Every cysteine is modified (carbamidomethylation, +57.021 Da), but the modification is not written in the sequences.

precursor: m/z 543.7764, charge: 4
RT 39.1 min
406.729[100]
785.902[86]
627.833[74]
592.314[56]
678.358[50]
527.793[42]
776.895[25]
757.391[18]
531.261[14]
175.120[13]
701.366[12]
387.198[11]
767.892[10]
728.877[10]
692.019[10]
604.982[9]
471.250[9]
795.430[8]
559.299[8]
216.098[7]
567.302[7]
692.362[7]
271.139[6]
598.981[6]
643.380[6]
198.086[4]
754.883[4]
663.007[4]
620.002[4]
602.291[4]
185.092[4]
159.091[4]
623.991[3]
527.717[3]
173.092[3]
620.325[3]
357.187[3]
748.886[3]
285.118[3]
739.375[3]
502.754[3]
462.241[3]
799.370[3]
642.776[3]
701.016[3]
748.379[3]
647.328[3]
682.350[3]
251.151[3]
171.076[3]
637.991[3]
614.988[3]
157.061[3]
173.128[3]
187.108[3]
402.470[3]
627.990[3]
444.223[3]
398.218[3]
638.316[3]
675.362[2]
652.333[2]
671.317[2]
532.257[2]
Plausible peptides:
1. AGSSGK[+114.0429]GGTTAELEPRPTWR (secure)
Mods: a diglycine remnant of ubiquitin on K6; Chemical formula: C91H146N30O32; Calculated mass: 2171.0719 Da; Precursor error: +2.1 ppm; Explained intensity: 79%; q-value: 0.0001; Protein match: Sterol regulatory element-binding protein 1 (Srebf1, Q9WTN3); Residues: 1052-1071; Measured neutral mass: 2171.076 Da; Order not fixed by the main ion series: G2-S3, P15-R16, T18-W19
Fragment ions:
159.091 immonium W
173.092 TA internal
175.120 y1
198.086 b3-H2O
216.098 b3
285.118 b4-H2O
357.187 GK[+114.0429]G internal
387.198 SGK[+114.0429] internal
398.218 y6-NH3(2+)
406.729 y6(2+)
462.241 y3
471.250 y7(2+)
527.793 y8(2+)
559.299 y4
592.314 y9(2+)
602.291 b6
604.982 y15(3+)
623.991 y16(3+)
627.833 y10(2+)
678.358 y11(2+)
701.016 y19(3+)
728.877 y12(2+)
748.379 y13-H2O(2+)
748.886 y13-H2O(2+)+i
757.391 y13(2+)
776.895 y14-H2O(2+)
785.902 y14(2+)
795.430 y6-NH3
799.370 b9-H2O

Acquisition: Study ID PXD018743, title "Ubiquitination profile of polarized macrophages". Organism of origin: Mus musculus. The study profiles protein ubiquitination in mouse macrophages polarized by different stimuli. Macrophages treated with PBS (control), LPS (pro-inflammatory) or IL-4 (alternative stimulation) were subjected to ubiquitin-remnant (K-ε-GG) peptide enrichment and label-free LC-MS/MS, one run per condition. Digest: trypsin. Fragment spectra were generated by HCD and measured on Q Exactive.